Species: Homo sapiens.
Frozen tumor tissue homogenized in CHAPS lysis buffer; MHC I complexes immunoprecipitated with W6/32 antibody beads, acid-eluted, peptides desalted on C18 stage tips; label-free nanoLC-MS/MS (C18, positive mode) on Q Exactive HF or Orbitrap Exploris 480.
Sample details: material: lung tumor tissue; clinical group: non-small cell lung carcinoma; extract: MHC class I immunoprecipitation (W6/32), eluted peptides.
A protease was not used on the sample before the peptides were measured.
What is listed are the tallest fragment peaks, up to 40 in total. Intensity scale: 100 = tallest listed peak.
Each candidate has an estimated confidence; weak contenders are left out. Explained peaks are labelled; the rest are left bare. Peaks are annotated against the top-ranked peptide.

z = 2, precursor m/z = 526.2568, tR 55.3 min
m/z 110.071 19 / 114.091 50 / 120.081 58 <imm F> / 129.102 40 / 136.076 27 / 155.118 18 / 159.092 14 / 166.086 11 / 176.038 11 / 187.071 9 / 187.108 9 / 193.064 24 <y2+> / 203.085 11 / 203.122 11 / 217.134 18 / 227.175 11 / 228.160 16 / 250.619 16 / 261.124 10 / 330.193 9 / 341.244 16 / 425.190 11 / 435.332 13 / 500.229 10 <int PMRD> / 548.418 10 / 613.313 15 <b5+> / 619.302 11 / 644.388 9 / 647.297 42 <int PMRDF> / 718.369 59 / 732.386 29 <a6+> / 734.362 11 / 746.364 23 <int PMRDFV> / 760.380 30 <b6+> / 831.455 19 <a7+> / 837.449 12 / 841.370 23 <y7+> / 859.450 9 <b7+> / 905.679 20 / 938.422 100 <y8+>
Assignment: IPMRDFVCA [99%]
Modifications: none; Chemical formula: C46H74N12O12S2; Calculated mass: 1050.4991 Da; Cleavages seen: 5 of 8; From protein: Exosome complex component RRP41 (EXOSC4, Q9NPD3); Taxon: Homo sapiens